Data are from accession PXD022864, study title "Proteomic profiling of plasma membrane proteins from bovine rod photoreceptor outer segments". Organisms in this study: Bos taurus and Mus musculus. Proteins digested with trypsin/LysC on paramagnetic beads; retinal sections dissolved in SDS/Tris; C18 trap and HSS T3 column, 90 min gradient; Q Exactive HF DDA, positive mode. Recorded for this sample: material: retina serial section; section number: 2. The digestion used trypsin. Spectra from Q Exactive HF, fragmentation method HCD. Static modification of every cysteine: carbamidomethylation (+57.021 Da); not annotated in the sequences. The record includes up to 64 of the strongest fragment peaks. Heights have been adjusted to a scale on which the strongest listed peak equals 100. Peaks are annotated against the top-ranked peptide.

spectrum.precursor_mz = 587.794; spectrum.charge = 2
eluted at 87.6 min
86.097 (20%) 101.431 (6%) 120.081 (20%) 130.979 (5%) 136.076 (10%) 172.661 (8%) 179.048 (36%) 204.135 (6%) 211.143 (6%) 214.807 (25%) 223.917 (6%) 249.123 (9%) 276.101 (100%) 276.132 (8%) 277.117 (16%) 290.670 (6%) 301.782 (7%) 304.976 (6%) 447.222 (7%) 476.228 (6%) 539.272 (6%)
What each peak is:
y1 +C: 179.048
y2 +P: 276.101
b2 +FE: 277.117
b4 +VA: 447.222
a2: 249.123
internal LP: 211.143
imm. L/I: 86.097
imm. F: 120.081
Ranking:
1. FEVALLPEPC	0.80
2. another sequence or form	0.20